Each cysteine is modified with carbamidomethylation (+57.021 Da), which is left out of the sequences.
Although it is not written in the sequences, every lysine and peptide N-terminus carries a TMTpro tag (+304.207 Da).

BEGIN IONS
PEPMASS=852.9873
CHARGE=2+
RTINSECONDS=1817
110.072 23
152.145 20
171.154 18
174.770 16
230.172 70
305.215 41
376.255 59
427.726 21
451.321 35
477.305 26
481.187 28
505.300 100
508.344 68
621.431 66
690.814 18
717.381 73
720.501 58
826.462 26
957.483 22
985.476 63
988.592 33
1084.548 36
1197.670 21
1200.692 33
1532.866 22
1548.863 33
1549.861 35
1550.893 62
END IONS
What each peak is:
451.321	y1 +K
508.344	y2 +G
621.431	y3 +L
720.501	y4 +V
988.592	y6 +HM
1200.692	y8 +PD
376.255	b1 +A
505.300	b2 +E
717.381	b4 +PD
427.726	b5^2 +H
985.476	b6 +M
1084.548	b7 +V
477.305	a2
957.483	a6
481.187	PDHM internal
110.072	imm. H
305.215	whole tag
Sequence: AEPDHMVLGK, high
PTMs: only the fixed ones; Molecular formula: C63[13C]14H127N15[15N]4O21S; Calculated mass: 1703.9526 Da; Precursor mass error: +4.4 ppm; Intensity explained: 70%; Bond coverage: 8 of 9; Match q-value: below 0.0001; Source protein: Isoleucine--tRNA ligase, cytoplasmic (Iars1, Q8BU30); Position in protein: 894-903

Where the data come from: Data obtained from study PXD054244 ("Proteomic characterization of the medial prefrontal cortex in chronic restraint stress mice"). The sample analysed here came from Mus musculus. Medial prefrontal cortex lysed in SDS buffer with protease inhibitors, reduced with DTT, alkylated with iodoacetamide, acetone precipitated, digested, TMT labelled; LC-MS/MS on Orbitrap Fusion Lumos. The sample: material: medial prefrontal cortex. The digesting enzyme was trypsin. Instrument | Orbitrap Fusion Lumos.